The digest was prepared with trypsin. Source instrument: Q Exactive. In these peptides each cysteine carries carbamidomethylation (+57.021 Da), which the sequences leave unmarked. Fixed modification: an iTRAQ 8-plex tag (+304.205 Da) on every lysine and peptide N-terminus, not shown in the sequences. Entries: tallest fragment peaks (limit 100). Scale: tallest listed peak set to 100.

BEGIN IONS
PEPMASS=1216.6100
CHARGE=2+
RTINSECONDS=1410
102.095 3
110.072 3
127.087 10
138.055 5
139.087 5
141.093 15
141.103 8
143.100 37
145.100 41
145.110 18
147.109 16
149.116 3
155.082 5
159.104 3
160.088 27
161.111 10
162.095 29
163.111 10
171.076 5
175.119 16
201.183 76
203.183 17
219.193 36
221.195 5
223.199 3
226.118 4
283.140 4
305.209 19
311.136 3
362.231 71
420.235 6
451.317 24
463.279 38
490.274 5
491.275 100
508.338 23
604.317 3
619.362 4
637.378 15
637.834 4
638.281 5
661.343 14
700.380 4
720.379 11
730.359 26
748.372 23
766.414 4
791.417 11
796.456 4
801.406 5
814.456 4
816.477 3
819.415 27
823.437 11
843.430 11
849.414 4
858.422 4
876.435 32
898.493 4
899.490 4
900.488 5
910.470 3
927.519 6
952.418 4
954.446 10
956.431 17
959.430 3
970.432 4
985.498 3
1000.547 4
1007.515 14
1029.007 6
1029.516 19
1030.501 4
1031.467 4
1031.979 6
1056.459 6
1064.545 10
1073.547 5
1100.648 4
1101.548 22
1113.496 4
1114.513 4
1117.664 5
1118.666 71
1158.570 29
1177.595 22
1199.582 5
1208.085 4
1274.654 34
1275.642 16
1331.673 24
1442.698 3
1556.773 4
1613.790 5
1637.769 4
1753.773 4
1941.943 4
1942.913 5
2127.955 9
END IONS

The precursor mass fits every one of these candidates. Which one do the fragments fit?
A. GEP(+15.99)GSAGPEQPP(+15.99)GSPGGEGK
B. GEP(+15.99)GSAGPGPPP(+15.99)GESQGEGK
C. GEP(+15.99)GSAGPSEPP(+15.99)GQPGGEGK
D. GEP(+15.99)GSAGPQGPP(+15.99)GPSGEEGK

Best fit: D
Matched b and y ions stand at 14 for A, 15 for B, 14 for C and 25 for D.

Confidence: high
Ion assignments: 127.087 (int. GP-CO); 155.082 (int. GP); 171.076 (int. P(+15.99)G); 226.118 (int. PQ); 283.140 (int. GPQ); 305.209 (whole tag); 362.231 (b1); 451.317 (y1); 463.279 (a2); 491.275 (b2); 508.338 (y2); 604.317 (b3); 619.362 (y3-H2O); 637.378 (y3); 637.834 (y10++); 661.343 (b4); 720.379 (a5); 730.359 (y12++); 748.372 (b5); 766.414 (y4); 791.417 (a6); 801.406 (b6-H2O); 819.415 (b6); 823.437 (y5); 858.422 (b7-H2O); 876.435 (b7); 910.470 (y6); 1007.515 (y7); 1064.545 (y8); 1073.547 (a9); 1101.548 (b9); 1158.570 (b10); 1177.595 (y9); 1208.085 (parent-NH3++); 1274.654 (y10); 1331.673 (y11); 1442.698 (y12-NH3); 1556.773 (y13); 1613.790 (y14); 1941.943 (y18)